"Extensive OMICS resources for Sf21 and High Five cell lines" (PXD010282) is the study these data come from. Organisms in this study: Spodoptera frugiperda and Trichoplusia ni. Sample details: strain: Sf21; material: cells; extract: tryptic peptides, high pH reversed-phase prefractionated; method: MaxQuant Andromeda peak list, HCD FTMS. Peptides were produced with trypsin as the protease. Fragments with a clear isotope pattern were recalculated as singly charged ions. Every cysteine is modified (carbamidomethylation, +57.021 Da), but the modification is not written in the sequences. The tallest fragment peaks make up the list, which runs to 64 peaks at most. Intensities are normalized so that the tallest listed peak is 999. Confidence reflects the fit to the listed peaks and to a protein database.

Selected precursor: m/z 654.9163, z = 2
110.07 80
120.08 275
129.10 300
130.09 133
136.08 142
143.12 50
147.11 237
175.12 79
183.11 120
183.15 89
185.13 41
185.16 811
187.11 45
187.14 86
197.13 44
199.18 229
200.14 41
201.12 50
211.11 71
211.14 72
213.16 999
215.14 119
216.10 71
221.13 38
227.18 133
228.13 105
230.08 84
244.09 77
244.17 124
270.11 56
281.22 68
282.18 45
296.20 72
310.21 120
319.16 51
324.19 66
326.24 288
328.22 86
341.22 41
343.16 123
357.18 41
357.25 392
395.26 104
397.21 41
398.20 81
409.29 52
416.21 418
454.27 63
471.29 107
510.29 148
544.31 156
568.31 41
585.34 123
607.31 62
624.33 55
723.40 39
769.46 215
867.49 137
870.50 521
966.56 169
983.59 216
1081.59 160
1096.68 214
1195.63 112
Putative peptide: LVLLTLANNPLK
Est. probability: 99%
Calculated mass: 1307.8177 Da; Observed mass: 1307.818 Da; Stretches of unproven order: L1-V2, L6-A7, P10-L11
Identified fragments:
110.07 80 n/a
120.08 275 n/a
129.10 300 y1-H2O+
130.09 133 y1-NH3+
136.08 142 n/a
143.12 50 n/a
147.11 237 y1+
175.12 79 n/a
183.11 120 n/a
183.15 89 internal-PL-CO
185.13 41 internal-LA
185.16 811 a2+
187.11 45 n/a
187.14 86 internal-LT-CO
197.13 44 internal-LT-H2O
199.18 229 internal-LL-CO
200.14 41 n/a
201.12 50 n/a
211.11 71 n/a
211.14 72 internal-PL
213.16 999 b2+
215.14 119 internal-LT
216.10 71 n/a
221.13 38 n/a
227.18 133 internal-LL
228.13 105 n/a
230.08 84 n/a
244.09 77 n/a
244.17 124 n/a
270.11 56 n/a
281.22 68 n/a
282.18 45 n/a
296.20 72 n/a
310.21 120 internal-LLT-H2O
319.16 51 n/a
324.19 66 n/a
326.24 288 b3+
328.22 86 internal-LLT
341.22 41 n/a
343.16 123 n/a
357.18 41 n/a
357.25 392 y3+
395.26 104 n/a
397.21 41 n/a
398.20 81 n/a
409.29 52 n/a
416.21 418 n/a
454.27 63 y4-NH3+
471.29 107 y4+
510.29 148 n/a
544.31 156 n/a
568.31 41 y5-NH3+
585.34 123 y5+
607.31 62 n/a
624.33 55 n/a
723.40 39 n/a
769.46 215 y7+
867.49 137 n/a
870.50 521 y8+
966.56 169 y9-NH3+
983.59 216 y9+
1081.59 160 n/a
1096.68 214 y10+
1195.63 112 n/a